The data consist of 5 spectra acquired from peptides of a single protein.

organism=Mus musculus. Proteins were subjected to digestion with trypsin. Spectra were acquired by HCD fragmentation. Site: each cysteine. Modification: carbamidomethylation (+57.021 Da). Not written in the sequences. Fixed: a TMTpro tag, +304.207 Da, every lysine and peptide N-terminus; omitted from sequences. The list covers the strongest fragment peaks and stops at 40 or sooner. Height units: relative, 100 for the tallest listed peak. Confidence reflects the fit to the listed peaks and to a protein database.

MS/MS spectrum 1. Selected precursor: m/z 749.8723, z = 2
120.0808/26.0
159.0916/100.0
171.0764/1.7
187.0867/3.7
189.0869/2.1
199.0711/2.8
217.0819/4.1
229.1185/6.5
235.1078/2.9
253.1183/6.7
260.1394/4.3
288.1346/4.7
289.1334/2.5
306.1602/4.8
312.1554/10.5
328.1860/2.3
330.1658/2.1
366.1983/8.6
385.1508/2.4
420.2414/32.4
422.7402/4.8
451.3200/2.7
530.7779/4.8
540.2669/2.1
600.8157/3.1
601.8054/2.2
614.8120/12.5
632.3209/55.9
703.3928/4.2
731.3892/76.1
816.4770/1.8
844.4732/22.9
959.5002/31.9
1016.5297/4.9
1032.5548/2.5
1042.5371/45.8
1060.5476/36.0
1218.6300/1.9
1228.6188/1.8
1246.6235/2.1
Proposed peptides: {"DPDVLDTWFS": 0.99}
Peak labels: y2 (253.1183); b1 (420.2414); b3 (632.3209); b4 (731.3892); b5 (844.4732); b6 (959.5002); b7 (1060.5476); b8 (1246.6235); y2-H2O (235.1078); b7-H2O (1042.5371); b8-H2O (1228.6188); a4 (703.3928); a5 (816.4770); a7 (1032.5548); a8 (1218.6300); internal DT-CO (189.0869); internal DT-H2O (199.0711); internal DT (217.0819); internal LD (229.1185); internal TW-CO (260.1394); internal TW (288.1346); internal PDV (312.1554); internal DVL (328.1860); internal LDT (330.1658); internal PDVLD (540.2669); imm(F) (120.0808); imm(W) (159.0916)

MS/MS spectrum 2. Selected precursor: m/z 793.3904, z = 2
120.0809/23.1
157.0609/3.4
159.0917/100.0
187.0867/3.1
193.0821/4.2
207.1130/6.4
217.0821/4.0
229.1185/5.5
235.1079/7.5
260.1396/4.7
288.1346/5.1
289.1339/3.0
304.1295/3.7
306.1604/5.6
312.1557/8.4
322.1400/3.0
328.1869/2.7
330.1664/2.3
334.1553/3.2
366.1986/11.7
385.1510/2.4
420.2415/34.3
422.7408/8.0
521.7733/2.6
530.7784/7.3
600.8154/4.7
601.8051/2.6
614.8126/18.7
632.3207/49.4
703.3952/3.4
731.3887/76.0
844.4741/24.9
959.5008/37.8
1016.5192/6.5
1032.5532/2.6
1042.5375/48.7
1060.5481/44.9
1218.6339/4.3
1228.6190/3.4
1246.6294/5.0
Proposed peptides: {"DPDVLDTWFSS": 0.99}
Peak labels: y2 (193.0821); b1 (420.2415); b3 (632.3207); b4 (731.3887); b5 (844.4741); b6 (959.5008); b7 (1060.5481); b8 (1246.6294); y3-H2O (322.1400); b7-H2O (1042.5375); b8-H2O (1228.6190); a4 (703.3952); a7 (1032.5532); a8 (1218.6339); internal FS-CO (207.1130); internal DT (217.0821); internal LD (229.1185); internal FS (235.1079); internal TW-CO (260.1396); internal TW (288.1346); internal WF-CO (306.1604); internal PDV (312.1557); internal DVL (328.1869); internal LDT (330.1664); internal WF (334.1553); imm(F) (120.0809); imm(W) (159.0917)

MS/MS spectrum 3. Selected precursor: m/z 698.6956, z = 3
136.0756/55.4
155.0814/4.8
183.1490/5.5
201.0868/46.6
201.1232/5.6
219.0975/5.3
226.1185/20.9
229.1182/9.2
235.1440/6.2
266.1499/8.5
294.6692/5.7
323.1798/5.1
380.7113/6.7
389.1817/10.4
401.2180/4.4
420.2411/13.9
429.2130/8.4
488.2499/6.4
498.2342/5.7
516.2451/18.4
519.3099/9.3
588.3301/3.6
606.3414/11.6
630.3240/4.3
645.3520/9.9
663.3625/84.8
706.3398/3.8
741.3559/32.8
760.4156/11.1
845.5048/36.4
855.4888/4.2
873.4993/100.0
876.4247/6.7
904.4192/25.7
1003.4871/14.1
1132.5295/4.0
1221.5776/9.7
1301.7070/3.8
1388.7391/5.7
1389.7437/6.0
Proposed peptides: {"DVSGPLPPAYSPQYVEA": 0.99}
Peak labels: y2 (219.0975); y6 (706.3398); y11 (1221.5776); b1 (420.2411); b2 (519.3099); b3 (606.3414); b4 (663.3625); b5 (760.4156); b6 (873.4993); b10 (1301.7070); b11 (1388.7391); y2-H2O (201.0868); b3-H2O (588.3301); b4-H2O (645.3520); b6-H2O (855.4888); a6 (845.5048); internal GP (155.0814); internal VE-CO (201.1232); internal PQ (226.1185); internal VE (229.1182); internal PPA (266.1499); internal PQY (389.1817); internal PPAY (429.2130); internal PQYV (488.2499); internal PPAYS (516.2451); imm(Y) (136.0756); b11 isotope (1389.7437)

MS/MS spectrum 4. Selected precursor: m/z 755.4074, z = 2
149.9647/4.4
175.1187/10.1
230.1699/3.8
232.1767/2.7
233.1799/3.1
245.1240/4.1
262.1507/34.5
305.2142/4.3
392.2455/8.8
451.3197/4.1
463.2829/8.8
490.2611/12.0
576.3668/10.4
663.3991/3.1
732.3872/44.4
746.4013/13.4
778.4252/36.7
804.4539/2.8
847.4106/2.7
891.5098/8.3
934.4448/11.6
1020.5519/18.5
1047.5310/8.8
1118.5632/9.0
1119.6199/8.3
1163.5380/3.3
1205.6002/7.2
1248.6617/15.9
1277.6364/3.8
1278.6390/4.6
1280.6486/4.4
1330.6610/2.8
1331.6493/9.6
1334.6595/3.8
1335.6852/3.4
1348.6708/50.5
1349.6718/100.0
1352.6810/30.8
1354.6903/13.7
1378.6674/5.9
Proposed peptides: {"SAISDIEVESR": 0.99}
Peak labels: y1 (175.1187); y2 (262.1507); y4 (490.2611); y6 (732.3872); y7 (847.4106); y8 (934.4448); y9 (1047.5310); y10 (1118.5632); b1 (392.2455); b2 (463.2829); b3 (576.3668); b4 (663.3991); b5 (778.4252); b6 (891.5098); b7 (1020.5519); b8 (1119.6199); b9 (1248.6617); b10 (1335.6852); y2-NH3 (245.1240); precursor-H2O^2+ (746.4013); whole tag (305.2142)

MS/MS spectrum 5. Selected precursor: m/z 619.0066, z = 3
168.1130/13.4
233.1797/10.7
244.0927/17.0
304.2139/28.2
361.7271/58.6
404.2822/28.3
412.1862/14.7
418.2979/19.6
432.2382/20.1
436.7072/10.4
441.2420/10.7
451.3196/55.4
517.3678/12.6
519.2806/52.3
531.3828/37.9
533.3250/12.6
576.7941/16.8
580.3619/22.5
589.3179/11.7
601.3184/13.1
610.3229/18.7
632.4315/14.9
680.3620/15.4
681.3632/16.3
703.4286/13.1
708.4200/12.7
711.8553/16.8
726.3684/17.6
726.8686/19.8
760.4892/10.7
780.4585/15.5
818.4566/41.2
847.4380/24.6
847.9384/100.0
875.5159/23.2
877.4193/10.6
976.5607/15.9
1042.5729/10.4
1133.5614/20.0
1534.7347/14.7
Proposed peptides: {"VIGEN[+0.9840]AEDDRK": 0.99}
Peak labels: y1 (451.3196); y2^2+ (304.2139); y3^2+ (361.7271); y6^2+ (519.2806); y7^2+ (576.7941); y10^2+ (726.3684); b1 (404.2822); b2 (517.3678); b4 (703.4286); b5 (818.4566); b8 (1133.5614); y10^2+ isotope (726.8686)

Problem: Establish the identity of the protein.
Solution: Valine--tRNA ligase, mitochondrial (Vars2, Q3U2A8).

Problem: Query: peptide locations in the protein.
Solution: DVSGPLPPAYSPQYVEA (95-111), SAISDIEVESR (285-295), VIGENAEDDRK (538-548), DPDVLDTWFS (580-589), DPDVLDTWFSS (580-590).

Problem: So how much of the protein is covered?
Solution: Out of 1060 residues, 50; that is 5%.